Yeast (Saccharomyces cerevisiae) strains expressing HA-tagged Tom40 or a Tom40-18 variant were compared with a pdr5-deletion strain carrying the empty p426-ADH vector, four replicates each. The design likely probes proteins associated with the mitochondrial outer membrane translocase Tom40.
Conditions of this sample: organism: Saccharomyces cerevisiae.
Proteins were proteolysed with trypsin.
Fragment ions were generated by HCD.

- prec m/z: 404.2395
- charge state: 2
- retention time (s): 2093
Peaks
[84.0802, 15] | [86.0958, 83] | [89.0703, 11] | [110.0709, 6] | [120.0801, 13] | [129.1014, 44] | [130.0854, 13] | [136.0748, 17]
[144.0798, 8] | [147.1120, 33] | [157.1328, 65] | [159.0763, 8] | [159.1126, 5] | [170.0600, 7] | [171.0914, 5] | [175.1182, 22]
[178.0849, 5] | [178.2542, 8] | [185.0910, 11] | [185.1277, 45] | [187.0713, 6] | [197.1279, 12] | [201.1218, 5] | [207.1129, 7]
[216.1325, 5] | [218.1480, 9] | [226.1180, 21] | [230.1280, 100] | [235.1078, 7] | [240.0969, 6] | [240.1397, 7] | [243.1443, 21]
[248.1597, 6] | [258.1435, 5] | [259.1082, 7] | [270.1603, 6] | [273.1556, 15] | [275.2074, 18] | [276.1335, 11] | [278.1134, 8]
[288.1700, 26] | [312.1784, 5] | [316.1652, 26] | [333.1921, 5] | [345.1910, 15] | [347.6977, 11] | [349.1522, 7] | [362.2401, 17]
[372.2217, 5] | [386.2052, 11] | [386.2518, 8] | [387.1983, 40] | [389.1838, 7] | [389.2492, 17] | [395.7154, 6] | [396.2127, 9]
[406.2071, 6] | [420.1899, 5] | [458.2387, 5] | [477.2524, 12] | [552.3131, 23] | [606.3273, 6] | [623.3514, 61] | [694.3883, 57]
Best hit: LAAYNKK
Confidence: 99%
PTMs: none | Formula: C37H62N10O10 | Precursor mass error: -0.7 ppm | Matched intensity: 53% | Residues whose order the peaks leave open: none
Fragment ions: {"147.1120": "y1", "275.2074": "y2", "389.2492": "y3", "552.3131": "y4", "623.3514": "y5", "312.1784": "y5^2", "694.3883": "y6", "347.6977": "y6^2", "185.1277": "b2", "129.1014": "y1-H2O", "130.0854": "y1-NH3", "372.2217": "y3-NH3", "606.3273": "y5-NH3", "157.1328": "a2", "207.1129": "internal-AY-CO", "235.1078": "internal-AY", "243.1443": "internal-NK", "278.1134": "internal-YN", "349.1522": "internal-AYN", "406.2071": "internal-YNK", "420.1899": "internal-AAYN", "84.0802": "Imm-K-NH3", "86.0958": "Imm-L/I", "136.0748": "Imm-Y"}